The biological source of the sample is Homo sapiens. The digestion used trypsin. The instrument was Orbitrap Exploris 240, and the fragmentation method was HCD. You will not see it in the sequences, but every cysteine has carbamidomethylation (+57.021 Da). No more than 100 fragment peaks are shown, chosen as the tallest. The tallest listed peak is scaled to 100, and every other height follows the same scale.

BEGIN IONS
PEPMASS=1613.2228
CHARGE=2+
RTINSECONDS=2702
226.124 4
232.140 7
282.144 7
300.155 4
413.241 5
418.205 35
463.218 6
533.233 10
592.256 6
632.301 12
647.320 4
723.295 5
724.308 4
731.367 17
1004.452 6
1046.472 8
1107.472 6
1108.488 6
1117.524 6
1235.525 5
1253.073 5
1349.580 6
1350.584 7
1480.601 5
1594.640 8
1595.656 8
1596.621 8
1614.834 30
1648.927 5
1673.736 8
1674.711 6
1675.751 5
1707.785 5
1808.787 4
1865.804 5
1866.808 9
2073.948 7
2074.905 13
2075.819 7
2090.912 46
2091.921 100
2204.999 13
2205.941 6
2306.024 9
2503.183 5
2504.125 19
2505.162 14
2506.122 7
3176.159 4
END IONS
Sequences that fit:
* YALDEMPTTLPQGTINMNQCTDVVDGEGR (prob. 99%)
PTMs: only the fixed ones | Bonds covered: 16 of 28 | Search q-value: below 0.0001 | Protein match: Myosin phosphatase Rho-interacting protein (MPRIP, Q6WCQ1) | Protein's organism: Homo sapiens | Neutral mass: 3224.431 Da
Assigned peaks: 232.140: y(2), 418.205: y(4), 533.233: y(5), 632.301: y(6), 731.367: y(7), 1107.472: y(10), 1235.525: y(11), 1349.580: y(12), 1480.601: y(13), 1594.640: y(14), 1808.787: y(16), 1865.804: y(17), 2090.912: y(19), 2503.183: y(23), 463.218: b(4), 592.256: b(5), 723.295: b(6), 1004.452: b(9)-H2O, 1117.524: b(10)-H2O, 300.155: internal ALD, 413.241: internal PTTL, 1350.584: y(12) M+1, 1595.656: y(14) M+1, 1866.808: y(17) M+1, 2091.921: y(19) M+1